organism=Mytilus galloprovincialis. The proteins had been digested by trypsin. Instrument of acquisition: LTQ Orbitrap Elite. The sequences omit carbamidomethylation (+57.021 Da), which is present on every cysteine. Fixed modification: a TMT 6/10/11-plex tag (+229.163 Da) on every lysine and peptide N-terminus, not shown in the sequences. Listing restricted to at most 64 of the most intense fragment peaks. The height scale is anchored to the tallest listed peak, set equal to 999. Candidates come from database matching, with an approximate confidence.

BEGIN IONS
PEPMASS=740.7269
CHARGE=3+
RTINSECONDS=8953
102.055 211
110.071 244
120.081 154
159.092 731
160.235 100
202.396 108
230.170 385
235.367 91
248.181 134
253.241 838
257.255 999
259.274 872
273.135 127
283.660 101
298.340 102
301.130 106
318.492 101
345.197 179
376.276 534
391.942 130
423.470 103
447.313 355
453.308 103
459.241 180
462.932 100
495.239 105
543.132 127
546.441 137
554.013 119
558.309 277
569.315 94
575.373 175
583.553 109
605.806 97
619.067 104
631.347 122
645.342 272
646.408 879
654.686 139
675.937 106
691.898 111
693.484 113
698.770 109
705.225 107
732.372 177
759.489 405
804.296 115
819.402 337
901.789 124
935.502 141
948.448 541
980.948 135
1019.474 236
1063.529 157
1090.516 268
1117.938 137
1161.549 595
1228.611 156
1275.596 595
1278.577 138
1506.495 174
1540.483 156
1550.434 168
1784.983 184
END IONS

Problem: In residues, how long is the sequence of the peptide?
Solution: 17 amino acid residues.

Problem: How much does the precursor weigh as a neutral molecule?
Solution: The m/z less the proton mass (1.00728), all multiplied by 3, is 2219.159 Da.

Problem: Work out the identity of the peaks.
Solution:
y(4)	646.408
W immonium	159.092
b(10)	1161.549
b(11)	1275.596
b(7)	948.448
y(1)	376.276
y(5)	759.489
cleaved tag	230.170
y(2)	447.313
b(6)	819.402
b(3)	558.309
b(4)	645.342
b(9)	1090.516
b(8)	1019.474
E immonium	102.055
b(2)	459.241
b(1)	345.197
b(5)	732.372
y(3)	575.373
int NW-CO	273.135
int NW	301.130

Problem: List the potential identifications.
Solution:
  DNVSSSEAAANWLAQAK - very high, 99%

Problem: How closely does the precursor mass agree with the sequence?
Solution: Referenced to the computed m/z of 740.7269, the error is 0.0 ppm.

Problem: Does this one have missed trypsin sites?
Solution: The peptide contains none.

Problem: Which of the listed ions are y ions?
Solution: y1, y2, y3, y4 and y5.